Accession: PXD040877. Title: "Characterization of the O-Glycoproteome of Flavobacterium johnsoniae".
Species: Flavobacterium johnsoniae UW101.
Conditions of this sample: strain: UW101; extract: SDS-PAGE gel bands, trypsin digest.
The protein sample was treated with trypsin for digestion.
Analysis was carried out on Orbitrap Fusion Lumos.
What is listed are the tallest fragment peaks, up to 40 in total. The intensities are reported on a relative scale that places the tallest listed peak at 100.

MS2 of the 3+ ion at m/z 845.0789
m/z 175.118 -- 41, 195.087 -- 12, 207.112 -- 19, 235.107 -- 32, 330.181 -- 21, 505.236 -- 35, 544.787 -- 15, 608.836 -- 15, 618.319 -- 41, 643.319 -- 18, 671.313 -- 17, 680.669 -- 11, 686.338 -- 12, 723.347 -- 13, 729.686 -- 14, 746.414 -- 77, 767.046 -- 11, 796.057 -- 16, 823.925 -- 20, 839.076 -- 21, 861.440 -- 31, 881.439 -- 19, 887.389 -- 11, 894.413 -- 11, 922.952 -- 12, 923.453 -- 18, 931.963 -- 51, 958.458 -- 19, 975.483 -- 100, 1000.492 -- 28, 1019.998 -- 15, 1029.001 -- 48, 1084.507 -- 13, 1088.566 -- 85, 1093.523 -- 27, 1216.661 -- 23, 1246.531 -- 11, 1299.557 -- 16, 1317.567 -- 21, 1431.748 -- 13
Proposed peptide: FSIEGHTDNTGSAKINDKLSQDR
Certainty: high, 99%
Theoretical neutral mass: 2532.2205 Da | Bonds covered: 18 of 22 | Neutral mass: 2532.215 Da | Stretches of unproven order: N9-T10, G11-S12, S20-D22
Fragment annotation:
* 175.118 = y1
* 195.087 = internal GH
* 207.112 = a2
* 235.107 = b2
* 330.181 = b3-H2O
* 505.236 = y4
* 544.787 = y9^2+
* 608.836 = y10^2+
* 618.319 = y5
* 643.319 = a6
* 671.313 = b6
* 746.414 = y6
* 767.046 = y21^3+
* 796.057 = y22^3+
* 823.925 = y15^2+
* 839.076 = p-H2O^3+
* 861.440 = y7
* 881.439 = y16^2+
* 887.389 = b8
* 894.413 = b17^2+
* 922.952 = y17-H2O^2+
* 923.453 = y17-NH3^2+
* 931.963 = y17^2+
* 958.458 = b18^2+
* 975.483 = y8
* 1000.492 = y18^2+
* 1019.998 = y19-H2O^2+
* 1029.001 = y19^2+
* 1088.566 = y9
* 1093.523 = y20^2+
* 1216.661 = y10
* 1246.531 = b12
* 1299.557 = b13-H2O
* 1317.567 = b13
* 1431.748 = y13